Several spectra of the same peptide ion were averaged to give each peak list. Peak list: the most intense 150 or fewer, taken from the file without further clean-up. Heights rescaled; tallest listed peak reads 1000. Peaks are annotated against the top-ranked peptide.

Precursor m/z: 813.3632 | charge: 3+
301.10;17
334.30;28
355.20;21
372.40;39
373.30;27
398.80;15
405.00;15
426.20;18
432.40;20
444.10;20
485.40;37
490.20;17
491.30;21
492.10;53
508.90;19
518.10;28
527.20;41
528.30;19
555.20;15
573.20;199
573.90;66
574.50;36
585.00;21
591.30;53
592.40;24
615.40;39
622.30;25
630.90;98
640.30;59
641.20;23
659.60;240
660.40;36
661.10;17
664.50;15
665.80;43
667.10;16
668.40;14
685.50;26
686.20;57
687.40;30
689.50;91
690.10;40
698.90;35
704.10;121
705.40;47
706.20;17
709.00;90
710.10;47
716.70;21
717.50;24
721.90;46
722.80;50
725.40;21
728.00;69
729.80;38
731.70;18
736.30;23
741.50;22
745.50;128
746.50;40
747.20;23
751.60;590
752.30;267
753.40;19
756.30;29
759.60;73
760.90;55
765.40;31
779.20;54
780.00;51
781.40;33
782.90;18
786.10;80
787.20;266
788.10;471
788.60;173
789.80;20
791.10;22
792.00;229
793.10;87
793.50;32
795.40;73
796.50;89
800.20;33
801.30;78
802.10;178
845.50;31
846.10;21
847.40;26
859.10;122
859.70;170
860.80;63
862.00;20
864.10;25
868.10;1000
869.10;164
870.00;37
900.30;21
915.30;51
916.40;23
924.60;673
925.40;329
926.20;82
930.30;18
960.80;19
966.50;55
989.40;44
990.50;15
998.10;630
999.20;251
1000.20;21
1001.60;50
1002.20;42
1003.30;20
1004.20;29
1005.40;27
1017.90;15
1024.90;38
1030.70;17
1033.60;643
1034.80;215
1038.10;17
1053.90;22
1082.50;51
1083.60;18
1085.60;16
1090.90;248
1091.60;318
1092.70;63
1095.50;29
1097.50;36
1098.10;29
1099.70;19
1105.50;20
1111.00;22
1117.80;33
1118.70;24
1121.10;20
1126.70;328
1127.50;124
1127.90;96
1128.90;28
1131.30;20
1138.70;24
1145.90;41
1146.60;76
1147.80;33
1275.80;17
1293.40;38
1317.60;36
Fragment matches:
ion	m/z
y4	432.40
y7 +EHF	845.50
y10(2+) +DYH	630.90
y11 +G	1317.60
y11(2+)	659.60
y12(2+) +V	709.00
y14(2+) +GT	788.10
y15(2+) +C[Carbamidomethyl]	868.10
y16(2+) +I	924.60
y17(2+) +M[Oxidation]	998.10
y18(2+) +A	1033.60
y18(3+)	689.50
y19(2+) +D	1090.90
y20(2+) +A	1126.70
y20(3+)	751.60
b5	444.10
b6 +M[Oxidation]	591.30
b7 +I	704.10
y15-H2O(2+)	859.10
b6 M+1	592.40
Peptide call: GEADAM[Oxidation]IC[Carbamidomethyl]GTVGDYHEHFSVVK
Match probability: 99%
Modifications: oxidation on M6 and carbamidomethylation on C8
Formula: C104H156N28O36S2
Calculated monoisotopic mass: 2437.0678 Da
Share of listed intensity explained: 44%
Bonds covered: 12 of 21
Protein match: NADP-dependent malic enzyme (maeB, P76558)
Protein's organism: Escherichia coli

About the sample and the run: The sample was taken from Escherichia coli. The fragments were produced by CID. Fragment tolerance: 0.5 m/z.